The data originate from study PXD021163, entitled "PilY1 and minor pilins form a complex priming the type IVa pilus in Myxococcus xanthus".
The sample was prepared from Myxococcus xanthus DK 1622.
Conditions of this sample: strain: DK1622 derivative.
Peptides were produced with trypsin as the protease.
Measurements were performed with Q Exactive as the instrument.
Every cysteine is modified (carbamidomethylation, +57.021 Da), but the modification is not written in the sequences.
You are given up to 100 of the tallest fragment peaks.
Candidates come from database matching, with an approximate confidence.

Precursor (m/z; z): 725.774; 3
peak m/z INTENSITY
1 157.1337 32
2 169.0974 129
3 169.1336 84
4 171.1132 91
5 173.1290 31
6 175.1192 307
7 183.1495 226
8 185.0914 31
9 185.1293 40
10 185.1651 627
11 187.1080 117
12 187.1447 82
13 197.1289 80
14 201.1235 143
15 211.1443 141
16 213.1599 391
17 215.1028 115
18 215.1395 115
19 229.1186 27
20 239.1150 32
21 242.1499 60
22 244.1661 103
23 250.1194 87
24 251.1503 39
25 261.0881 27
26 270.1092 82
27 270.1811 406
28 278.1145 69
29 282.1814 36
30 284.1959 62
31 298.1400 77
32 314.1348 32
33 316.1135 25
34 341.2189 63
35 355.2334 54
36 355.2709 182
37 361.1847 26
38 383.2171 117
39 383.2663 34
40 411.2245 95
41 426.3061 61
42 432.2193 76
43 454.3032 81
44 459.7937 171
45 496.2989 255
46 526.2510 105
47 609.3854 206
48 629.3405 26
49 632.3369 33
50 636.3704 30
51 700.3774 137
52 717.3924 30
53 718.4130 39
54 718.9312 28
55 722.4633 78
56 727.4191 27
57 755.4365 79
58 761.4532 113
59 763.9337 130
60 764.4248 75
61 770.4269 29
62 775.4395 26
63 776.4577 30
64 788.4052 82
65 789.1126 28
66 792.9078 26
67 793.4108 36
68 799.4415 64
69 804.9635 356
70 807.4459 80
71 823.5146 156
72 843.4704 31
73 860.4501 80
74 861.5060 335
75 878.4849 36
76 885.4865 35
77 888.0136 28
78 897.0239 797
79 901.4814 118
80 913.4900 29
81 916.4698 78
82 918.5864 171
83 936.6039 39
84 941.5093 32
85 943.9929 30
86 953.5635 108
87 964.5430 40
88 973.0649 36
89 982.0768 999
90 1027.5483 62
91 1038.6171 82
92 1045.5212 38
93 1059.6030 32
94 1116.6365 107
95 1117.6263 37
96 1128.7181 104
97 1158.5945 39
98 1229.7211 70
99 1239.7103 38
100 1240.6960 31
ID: VLGIALSGGRDSLLTLLIAHR
Conf.: 99%
Other contenders: none found
Modified residues: none
Explained intensity: 65%
Backbone bonds with an ion: 14 of 20
Stretches of unproven order: G8-L13, A19-H20
Peak labels: internal IA-CO at 157.13, internal LG at 171.11, internal LS-CO at 173.13, y1 at 175.12, internal IA at 185.13, a2 at 185.17, internal LT-CO at 187.14, internal LT-H2O at 197.13, internal LS at 201.12, b2 at 213.16, internal LT at 215.14, internal GIA at 242.15, b3 at 270.18, internal LGI at 284.20, internal LGIA at 355.23, a4 at 355.27, y3 at 383.22, b4 at 383.27, a5 at 426.31, b5 at 454.30, y8-H2O²⁺ at 459.79, y4 at 496.30, y5 at 609.39, b15-H2O²⁺ at 718.41, y6 at 722.46, b15²⁺ at 727.42, y14²⁺ at 761.45, y15²⁺ at 804.96, y7 at 823.51, y16²⁺ at 861.51, y17-H2O²⁺ at 888.01, y17²⁺ at 897.02, y8-H2O at 918.59, y8 at 936.60, y18²⁺ at 953.56, y19-H2O²⁺ at 973.06, y19²⁺ at 982.08, y20²⁺ at 1038.62, b13 at 1239.71